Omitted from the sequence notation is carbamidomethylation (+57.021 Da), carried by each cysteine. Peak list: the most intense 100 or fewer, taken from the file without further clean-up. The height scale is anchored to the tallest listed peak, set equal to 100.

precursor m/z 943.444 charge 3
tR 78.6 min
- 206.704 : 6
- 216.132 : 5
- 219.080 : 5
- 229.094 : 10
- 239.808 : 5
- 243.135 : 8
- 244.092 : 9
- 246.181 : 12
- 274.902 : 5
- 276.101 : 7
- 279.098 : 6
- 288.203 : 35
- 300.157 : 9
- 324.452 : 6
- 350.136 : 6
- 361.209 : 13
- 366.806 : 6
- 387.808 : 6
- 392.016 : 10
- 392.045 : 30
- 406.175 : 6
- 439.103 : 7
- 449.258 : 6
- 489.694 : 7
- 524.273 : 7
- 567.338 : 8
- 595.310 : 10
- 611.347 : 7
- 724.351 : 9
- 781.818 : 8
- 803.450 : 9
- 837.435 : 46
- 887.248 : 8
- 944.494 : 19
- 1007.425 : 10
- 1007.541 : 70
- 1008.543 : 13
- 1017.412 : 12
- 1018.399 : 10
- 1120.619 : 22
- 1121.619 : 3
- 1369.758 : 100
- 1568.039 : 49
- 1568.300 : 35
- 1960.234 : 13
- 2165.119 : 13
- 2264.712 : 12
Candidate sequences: {"SMGLDM[+15.9949]NNGVIADMNELGIIEAYDVK": "highly likely, 85%"}
Molecular formula: C119H194N30O43S3; Calculated monoisotopic mass: 2827.3078 Da; Share of listed intensity explained: 35%; Bonds covered: 10 of 25; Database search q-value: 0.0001; Measured neutral mass: 2827.310 Da; Order taken from the database: S1-M2, L4-E16, G18-I19, V25-K26
Marked peaks: 246.181: y(2), 361.209: y(3), 524.273: y(4), 595.310: y(5), 724.351: y(6), 837.435: y(7), 1007.541: y(9), 1120.619: y(10), 219.080: b(2), 276.101: b(3), 1017.412: b(10)-H2O, 1018.399: b(10)-NH3, 300.157: int. IAD, 350.136: int. AYD, 1008.543: y(9) 13C, 1121.619: y(10) 13C

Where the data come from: Species: Schistosoma mansoni. Experimental condition: material: esophageal fragment; time: adult, 45 days after mouse infection. Peptides were produced with trypsin as the protease.